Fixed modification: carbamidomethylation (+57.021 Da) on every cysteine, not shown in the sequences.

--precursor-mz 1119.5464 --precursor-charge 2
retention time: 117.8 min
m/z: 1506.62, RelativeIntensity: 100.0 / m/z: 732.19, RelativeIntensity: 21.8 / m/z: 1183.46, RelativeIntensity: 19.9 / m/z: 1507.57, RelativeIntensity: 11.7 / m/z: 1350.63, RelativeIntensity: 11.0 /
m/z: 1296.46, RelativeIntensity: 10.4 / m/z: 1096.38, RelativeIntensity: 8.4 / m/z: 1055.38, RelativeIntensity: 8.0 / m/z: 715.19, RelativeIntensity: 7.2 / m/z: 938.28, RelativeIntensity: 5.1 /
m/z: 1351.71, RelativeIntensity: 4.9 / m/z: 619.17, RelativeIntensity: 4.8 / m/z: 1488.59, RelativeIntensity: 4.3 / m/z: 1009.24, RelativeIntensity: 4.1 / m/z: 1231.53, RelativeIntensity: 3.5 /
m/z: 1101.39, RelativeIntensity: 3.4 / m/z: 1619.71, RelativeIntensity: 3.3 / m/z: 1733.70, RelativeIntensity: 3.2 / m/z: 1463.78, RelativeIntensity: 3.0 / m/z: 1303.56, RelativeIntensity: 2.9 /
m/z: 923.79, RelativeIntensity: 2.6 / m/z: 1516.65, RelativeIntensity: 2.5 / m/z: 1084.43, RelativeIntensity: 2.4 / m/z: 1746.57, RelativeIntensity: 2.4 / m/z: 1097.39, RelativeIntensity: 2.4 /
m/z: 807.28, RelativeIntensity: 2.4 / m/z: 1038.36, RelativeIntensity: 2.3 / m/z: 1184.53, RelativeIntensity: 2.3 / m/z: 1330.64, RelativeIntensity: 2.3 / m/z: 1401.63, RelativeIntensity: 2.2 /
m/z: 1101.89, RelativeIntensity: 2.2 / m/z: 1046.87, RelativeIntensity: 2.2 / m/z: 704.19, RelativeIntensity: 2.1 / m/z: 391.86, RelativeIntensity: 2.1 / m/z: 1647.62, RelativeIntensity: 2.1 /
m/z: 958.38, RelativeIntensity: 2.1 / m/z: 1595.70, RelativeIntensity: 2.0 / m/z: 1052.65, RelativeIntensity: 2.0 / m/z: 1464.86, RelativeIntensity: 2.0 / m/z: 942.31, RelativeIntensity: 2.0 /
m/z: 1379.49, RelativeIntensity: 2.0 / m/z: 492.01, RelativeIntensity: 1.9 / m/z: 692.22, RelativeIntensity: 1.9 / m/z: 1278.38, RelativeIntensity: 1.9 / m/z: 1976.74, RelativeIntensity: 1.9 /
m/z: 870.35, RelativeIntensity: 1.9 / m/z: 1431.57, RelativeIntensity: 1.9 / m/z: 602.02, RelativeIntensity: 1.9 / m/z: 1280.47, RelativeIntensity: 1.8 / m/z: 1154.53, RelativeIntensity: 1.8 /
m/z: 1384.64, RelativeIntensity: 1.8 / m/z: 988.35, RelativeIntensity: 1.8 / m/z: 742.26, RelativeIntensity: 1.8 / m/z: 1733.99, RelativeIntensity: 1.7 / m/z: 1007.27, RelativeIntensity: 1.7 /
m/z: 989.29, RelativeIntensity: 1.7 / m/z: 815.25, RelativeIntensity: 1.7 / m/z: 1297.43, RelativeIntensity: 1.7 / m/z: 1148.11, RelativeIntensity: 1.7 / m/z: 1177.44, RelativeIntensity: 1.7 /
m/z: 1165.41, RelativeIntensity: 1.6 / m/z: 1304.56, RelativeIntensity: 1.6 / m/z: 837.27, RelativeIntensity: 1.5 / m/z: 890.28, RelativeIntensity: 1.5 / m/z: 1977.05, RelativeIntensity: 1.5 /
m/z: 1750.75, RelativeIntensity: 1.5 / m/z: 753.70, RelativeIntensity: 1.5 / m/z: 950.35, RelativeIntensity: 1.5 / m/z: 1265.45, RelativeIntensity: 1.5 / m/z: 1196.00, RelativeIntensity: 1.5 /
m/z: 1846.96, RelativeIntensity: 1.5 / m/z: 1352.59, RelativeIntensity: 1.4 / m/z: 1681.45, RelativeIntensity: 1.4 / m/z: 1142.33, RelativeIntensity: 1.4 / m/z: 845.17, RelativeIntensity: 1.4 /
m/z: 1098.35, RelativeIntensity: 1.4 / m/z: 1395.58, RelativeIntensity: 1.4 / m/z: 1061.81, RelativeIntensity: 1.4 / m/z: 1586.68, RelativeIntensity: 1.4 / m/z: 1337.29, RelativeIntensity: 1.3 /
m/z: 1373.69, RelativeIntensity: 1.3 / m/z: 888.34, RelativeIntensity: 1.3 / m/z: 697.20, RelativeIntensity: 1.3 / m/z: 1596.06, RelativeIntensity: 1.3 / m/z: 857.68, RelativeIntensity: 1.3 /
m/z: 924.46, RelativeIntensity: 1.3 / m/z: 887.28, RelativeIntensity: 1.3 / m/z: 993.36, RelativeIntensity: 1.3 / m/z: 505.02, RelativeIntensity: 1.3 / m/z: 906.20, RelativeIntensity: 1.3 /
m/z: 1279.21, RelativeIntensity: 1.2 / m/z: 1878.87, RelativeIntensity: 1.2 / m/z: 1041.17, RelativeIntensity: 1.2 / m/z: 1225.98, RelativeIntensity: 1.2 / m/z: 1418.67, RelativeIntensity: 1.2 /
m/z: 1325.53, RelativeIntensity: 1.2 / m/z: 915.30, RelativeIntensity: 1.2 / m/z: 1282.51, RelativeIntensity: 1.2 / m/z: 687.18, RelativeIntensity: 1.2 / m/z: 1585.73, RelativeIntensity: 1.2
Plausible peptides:
#1 DFELNIPIISSAMDTVTESR (toss-up)
#2 DFELNIPILSSAMDTVTESR (toss-up)
Observed mass: 2237.078 Da
Annotated peaks (first sequence):
807.28	y7
938.28	y8 +M
1009.24	y9 +A
1096.38	y10 +S
1183.46	y11 +S
1296.46	y12 +I
1506.62	y14 +PI
1733.70	y16 +NI
923.79	y17 2+ +L
619.17	b5
732.19	b6 +I
1055.38	b9 +PII
1647.62	b15
1488.59	y14-H2O
715.19	b6-NH3
1038.36	b9-NH3
704.19	a6
1097.39	y10 isotope
1184.53	y11 isotope
1297.43	y12 isotope
1507.57	y14 isotope

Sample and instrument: Sample from Rhizobium cf. leguminosarum. Sample details: material: whole cell lysate; treatment: sulfoquinovose. The digesting enzyme was trypsin. Note that the data were acquired on LTQ Orbitrap Elite with CID fragmentation. The fragment scans are low resolution (about ±0.5 m/z).